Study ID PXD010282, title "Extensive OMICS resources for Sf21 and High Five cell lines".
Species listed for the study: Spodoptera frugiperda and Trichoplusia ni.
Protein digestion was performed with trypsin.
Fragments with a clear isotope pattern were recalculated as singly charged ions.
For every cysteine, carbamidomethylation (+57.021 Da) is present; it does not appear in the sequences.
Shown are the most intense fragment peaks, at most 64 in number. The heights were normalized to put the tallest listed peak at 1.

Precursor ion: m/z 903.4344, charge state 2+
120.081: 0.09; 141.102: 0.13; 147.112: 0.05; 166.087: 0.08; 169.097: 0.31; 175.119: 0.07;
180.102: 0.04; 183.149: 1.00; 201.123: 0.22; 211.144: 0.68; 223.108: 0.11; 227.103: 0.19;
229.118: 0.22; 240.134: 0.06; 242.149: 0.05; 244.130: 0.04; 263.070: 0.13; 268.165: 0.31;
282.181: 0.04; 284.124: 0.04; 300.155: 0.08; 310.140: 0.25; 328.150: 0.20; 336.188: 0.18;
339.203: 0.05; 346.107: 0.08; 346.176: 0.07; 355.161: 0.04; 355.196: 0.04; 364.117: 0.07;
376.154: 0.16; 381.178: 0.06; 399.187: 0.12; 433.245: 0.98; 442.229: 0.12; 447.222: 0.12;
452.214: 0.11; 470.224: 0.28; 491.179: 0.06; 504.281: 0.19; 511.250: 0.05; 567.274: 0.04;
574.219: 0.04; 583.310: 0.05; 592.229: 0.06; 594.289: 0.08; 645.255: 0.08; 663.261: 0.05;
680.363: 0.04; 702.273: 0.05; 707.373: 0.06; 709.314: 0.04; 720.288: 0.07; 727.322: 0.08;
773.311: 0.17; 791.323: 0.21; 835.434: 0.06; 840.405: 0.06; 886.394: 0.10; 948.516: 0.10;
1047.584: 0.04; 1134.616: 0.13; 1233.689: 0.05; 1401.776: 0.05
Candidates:
1) DLM[Oxidation]DTAGALPETAAPIGF, 0.99
Theoretical neutral mass: 1804.8553 Da; Precursor mass error: -0.6 ppm; Neutral mass: 1804.854 Da; Termini: one end was not made by the enzyme; Order taken from the database: D1-L2, L9-A13
Peak assignments: 120.081 [immonium F], 166.087 [y1], 201.123 [a2], 223.108 [y2], 229.118 [b2], 240.134 [AAP internal], 242.149 [GAL internal], 244.130 [TAA internal], 268.165 [PIG internal], 282.181 [ALP internal], 310.140 [PET-H2O internal], 328.150 [PET internal], 336.188 [y3], 339.203 [GALP internal], 346.107 [M[Oxidation]DT-H2O internal], 364.117 [M[Oxidation]DT internal], 376.154 [b3], 399.187 [PETA internal], 433.245 [y4], 470.224 [PETAA internal], 491.179 [b4], 504.281 [y5], 567.274 [PETAAP internal], 574.219 [b5-H2O], 592.229 [b5], 645.255 [b6-H2O], 663.261 [b6], 702.273 [b7-H2O], 720.288 [b7], 727.322 [b8-CH4SO], 773.311 [b8-H2O], 791.323 [b8], 840.405 [b9-CH4SO], 886.394 [b9-H2O]